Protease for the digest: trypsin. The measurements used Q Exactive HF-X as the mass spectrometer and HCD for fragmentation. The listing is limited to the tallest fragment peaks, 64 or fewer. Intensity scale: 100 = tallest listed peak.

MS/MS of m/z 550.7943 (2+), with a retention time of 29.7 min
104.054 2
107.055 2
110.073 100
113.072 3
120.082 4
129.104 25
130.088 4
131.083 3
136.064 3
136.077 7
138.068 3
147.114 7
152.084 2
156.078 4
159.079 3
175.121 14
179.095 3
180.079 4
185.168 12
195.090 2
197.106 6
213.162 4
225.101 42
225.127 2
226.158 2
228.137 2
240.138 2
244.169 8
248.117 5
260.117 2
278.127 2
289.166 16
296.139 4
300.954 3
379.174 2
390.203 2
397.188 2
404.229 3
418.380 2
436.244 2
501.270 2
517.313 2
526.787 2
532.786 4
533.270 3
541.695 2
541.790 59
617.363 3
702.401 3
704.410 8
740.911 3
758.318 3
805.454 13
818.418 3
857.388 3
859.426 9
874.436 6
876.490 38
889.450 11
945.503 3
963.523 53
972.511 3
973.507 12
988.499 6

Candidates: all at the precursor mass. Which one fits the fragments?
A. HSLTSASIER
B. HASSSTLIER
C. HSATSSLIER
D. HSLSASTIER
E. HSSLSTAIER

Answer: C, HSATSSLIER. The counts of b and y ions that match are 4 for A, 4 for B, 7 for C, 4 for D and 4 for E.

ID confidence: high
Peak assignments: 110.073 (imm. H); 541.790 (precursor-H2O++); 963.523 (y9+); 225.101 (b2+); 876.490 (y8+); 175.121 (y1+); 805.454 (y7+); 704.410 (y6+); 197.106 (a2+); 296.139 (b3+); 159.079 (int(SA)); 131.083 (int(SA-CO)); 278.127 (b3-H2O+); 379.174 (b4-H2O+); 397.188 (b4+)